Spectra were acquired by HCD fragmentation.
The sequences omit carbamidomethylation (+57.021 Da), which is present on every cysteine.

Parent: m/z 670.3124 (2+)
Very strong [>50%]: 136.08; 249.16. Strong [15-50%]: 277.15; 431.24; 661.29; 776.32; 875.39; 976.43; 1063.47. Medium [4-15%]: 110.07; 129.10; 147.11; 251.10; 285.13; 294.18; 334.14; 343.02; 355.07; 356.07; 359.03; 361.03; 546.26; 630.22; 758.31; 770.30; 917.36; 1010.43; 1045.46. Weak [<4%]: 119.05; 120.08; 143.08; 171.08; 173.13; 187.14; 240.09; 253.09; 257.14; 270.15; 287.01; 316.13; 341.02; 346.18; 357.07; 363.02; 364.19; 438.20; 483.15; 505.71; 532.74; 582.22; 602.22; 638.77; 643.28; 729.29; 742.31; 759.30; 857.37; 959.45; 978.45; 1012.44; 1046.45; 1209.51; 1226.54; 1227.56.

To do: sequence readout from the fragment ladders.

Precursor record: m/z 670.3124 | charge 2+ | neutral mass 1338.610 Da.

y series | from C-terminus | start H2O + H+ (19.018):
y1 147.11: +128.09 = K
y2 294.18: +147.07 = F
y3 431.24: +137.06 = H
y4 546.26: +115.02 = D
y5 661.29: +115.03 = D
y6 776.32: +115.03 = D
y7 875.39: +99.07 = V
y8 976.43: +101.04 = T
y9 1063.47: +87.04 = S
y10 1226.54: +163.07 = Y
MH+ minus the last y ion: 113.08 = L/I

For the b series, read from the N-terminus and start from a proton (1.007):
b2 277.15: +276.14 = possibly L/I + Y (order not shown)
b3 364.19: +87.04 = S
b(n) 1046.45: +682.26 = a gap, left open
Step from the last b ion to MH+ less water: 275.16 = possibly F + K (order not shown)

The peptide assignment is IYSTVDDDHFK, for which the calculated mass is 1338.609 Da. The mass differences alone cannot distinguish L from I.

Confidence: confident
Interpreted peaks:
| m/z | ion |
|---|---|
| 110.07 | immonium H |
| 120.08 | immonium F |
| 129.10 | y1-H2O |
| 136.08 | immonium Y |
| 147.11 | y1 |
| 249.16 | a2 |
| 251.10 | int. YS |
| 253.09 | int. DH |
| 257.14 | int. HF-CO |
| 277.15 | b2 |
| 285.13 | int. HF |
| 294.18 | y2 |
| 346.18 | b3-H2O |
| 364.19 | b3 |
| 431.24 | y3 |
| 438.20 | y7^2 |
| 483.15 | int. DDDH |
| 546.26 | y4 |
| 643.28 | y5-H2O |
| 661.29 | y5 |
| 758.31 | y6-H2O |
| 759.30 | y6-NH3 |
| 776.32 | y6 |
| 857.37 | y7-H2O |
| 875.39 | y7 |
| 976.43 | y8 |
| 1045.46 | y9-H2O |
| 1046.45 | b9 |
| 1063.47 | y9 |
| 1209.51 | y10-NH3 |
| 1226.54 | y10 |